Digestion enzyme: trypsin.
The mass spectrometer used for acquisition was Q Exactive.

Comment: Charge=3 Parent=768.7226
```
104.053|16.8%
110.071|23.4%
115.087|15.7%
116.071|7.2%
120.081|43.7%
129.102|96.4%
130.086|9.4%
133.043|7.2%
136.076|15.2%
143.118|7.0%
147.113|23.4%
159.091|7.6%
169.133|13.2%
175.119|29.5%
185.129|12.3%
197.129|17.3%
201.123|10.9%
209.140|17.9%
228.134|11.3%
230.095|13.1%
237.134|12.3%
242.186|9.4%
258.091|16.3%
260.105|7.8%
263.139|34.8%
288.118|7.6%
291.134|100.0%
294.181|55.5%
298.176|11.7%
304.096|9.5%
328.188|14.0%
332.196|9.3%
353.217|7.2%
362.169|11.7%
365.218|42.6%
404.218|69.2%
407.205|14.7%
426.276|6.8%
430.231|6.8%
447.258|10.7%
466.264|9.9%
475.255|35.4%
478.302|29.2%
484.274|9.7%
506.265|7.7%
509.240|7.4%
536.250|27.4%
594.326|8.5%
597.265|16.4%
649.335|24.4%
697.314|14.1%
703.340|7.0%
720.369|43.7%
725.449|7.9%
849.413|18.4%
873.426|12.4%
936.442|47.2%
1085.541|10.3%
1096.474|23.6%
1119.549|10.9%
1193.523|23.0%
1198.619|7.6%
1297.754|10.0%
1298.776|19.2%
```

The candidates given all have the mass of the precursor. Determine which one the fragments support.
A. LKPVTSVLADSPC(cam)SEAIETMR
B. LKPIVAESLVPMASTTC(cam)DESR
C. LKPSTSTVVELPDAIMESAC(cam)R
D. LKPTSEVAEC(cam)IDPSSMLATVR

It's A: LKPVTSVLADSPC(cam)SEAIETMR. Matched b and y ions per candidate: 12 for A, 2 for B, 3 for C and 2 for D.

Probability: 99%
Peak identities: [(175.119, "y1"), (407.205, "y3"), (536.250, "y4"), (649.335, "y5"), (720.369, "y6"), (849.413, "y7"), (936.442, "y8"), (1096.474, "y9"), (1193.523, "y10"), (597.265, "y10++"), (242.186, "b2"), (725.449, "b7"), (703.340, "y6-NH3"), (288.118, "int(SEA)"), (298.176, "int(PVT)"), (484.274, "int(PVTSV)"), (104.053, "immonium M"), (133.043, "immonium C(cam)")]